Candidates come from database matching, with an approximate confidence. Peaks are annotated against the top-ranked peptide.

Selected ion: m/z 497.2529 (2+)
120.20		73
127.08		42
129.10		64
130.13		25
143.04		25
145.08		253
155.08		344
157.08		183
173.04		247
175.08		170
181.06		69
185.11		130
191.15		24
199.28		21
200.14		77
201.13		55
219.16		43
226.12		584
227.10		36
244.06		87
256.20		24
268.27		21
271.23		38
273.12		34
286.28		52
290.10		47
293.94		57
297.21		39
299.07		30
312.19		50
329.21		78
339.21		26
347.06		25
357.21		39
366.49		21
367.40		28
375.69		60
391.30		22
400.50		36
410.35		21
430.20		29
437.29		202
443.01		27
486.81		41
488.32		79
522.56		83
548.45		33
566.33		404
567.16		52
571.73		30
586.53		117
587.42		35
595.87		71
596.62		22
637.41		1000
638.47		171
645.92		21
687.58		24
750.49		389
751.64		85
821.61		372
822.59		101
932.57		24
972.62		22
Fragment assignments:
ion	m/z
F immonium	120.20
a2	145.08
b2-H2O	155.08
y1-H2O	157.08
b2	173.04
y1	175.08
b3-H2O	226.12
b3	244.06
y2-NH3	273.12
y2	290.10
b4-H2O	339.21
b4	357.21
b5-H2O	410.35
y3	437.29
y4-H2O	548.45
y4	566.33
y4+i	567.16
y5	637.41
y5+i	638.47
y6	750.49
y6+i	751.64
y7	821.61
y7+i	822.59
Peptide matches:
#1 ATALAEFDR (99%)
Modifications: none; Matched intensity: 73%; Backbone bonds with an ion: 7 of 8; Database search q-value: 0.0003; Measured neutral mass: 992.491 Da; Order not shown by the fragments: A1-T2

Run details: The sample material stems from Methylorubrum extorquens PA1. Sample conditions: strain: PA1; material: bacterial cells. The digestion used trypsin. How were the spectra acquired? On Orbitrap Fusion, using HCD. Expect fragment mass errors of up to 0.5 m/z.